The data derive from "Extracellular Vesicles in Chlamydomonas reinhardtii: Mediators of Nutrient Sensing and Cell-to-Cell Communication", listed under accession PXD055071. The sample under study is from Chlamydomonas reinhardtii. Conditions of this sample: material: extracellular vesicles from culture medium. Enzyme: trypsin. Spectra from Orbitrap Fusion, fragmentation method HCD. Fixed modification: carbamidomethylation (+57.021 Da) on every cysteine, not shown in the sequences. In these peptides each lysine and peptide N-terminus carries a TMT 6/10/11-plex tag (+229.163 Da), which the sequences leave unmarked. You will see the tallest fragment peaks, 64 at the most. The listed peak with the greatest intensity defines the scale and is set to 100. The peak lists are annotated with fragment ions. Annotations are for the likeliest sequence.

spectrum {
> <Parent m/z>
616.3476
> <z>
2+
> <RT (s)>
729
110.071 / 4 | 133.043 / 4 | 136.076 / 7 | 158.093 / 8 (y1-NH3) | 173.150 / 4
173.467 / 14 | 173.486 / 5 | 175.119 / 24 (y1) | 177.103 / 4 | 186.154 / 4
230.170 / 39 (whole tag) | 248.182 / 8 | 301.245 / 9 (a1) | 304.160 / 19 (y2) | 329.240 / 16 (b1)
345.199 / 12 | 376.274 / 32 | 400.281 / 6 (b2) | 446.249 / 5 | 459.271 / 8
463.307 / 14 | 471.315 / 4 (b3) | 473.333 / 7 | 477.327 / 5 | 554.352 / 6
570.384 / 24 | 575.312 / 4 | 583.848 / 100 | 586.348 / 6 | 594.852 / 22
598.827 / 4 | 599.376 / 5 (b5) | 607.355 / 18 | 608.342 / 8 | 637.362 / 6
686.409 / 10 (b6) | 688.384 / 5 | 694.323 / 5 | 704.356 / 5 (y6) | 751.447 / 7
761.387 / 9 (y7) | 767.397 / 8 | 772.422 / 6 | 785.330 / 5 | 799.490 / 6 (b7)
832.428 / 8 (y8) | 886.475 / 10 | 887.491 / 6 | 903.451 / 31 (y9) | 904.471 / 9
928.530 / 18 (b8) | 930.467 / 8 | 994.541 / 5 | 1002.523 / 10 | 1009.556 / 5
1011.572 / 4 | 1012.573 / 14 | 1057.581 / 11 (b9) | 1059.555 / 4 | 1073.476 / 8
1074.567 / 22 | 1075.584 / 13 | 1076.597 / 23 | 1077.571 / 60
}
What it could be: {"VAAGASLEER": "99%"}
Mods: only the fixed ones
Molecular formula: C49[13C]4H91N14[15N]O18
Bond coverage: 9 of 9
Protein's organism: Chlamydomonas reinhardtii
Neutral mass: 1230.681 Da